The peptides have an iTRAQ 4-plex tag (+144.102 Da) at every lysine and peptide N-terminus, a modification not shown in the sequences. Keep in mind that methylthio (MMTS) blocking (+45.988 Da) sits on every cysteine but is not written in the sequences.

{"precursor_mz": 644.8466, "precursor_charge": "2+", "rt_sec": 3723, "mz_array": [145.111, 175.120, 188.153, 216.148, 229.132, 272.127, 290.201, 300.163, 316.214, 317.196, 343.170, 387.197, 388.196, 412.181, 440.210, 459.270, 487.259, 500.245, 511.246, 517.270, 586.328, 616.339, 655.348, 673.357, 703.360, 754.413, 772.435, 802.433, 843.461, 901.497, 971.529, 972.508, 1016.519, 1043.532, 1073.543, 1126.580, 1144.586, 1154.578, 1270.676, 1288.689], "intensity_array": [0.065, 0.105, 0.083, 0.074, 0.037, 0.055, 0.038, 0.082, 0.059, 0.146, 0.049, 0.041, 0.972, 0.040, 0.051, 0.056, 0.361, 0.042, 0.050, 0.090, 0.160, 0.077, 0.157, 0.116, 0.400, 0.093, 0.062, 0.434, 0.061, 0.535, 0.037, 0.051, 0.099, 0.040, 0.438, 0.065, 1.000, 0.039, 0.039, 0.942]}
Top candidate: AGDVVSVAEAAR
Conf.: confident
Modifications: only the fixed ones | Molecular formula: C51[13C]3H93N16[15N]O19 | Theoretical neutral mass: 1287.6905 Da | Mass error: -9.2 ppm | Intensity explained: 77% | Backbone bonds with an ion: 11 of 11 | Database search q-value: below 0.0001 | Taxon: Acidithiobacillus ferrooxidans | Neutral mass: 1287.679 Da
Matched peaks:
y1+ 175.120
y3+ 317.196
y5+ 517.270
y6+ 616.339
y7+ 703.360
y8+ 802.433
y9+ 901.497
y10+ 1016.519
y11+ 1073.543
b1+ 216.148
b3+ 388.196
b4+ 487.259
b5+ 586.328
b6+ 673.357
b7+ 772.435
b8+ 843.461
b9+ 972.508
b10+ 1043.532
y2-NH3+ 229.132
y3-NH3+ 300.163
y5-NH3+ 500.245
b6-H2O+ 655.348
b7-H2O+ 754.413
a1+ 188.153
precursor+ 1288.689

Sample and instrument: This sample is of Acidithiobacillus ferrooxidans ATCC 53993 origin. The study asks how the biomining acidophile Acidithiobacillus ferrooxidans ATCC 53993 copes with high cadmium concentrations. Cells grown without cadmium, cells adapted to 100 mM CdSO4 and cells given a 60 min shock in 75 mM CdSO4 were compared by iTRAQ 4-plex quantitative proteomics. The three labelled samples were pooled into one mix, which was injected three times as technical replicates. Recorded for this sample: strain: ATCC 53993; material: cells; itraq mix: control (114), adapted to 100 mM CdSO4 (115), 60 min shock in 75 mM CdSO4 (116). Proteolysis: trypsin. The measurements were made on TripleTOF 5600.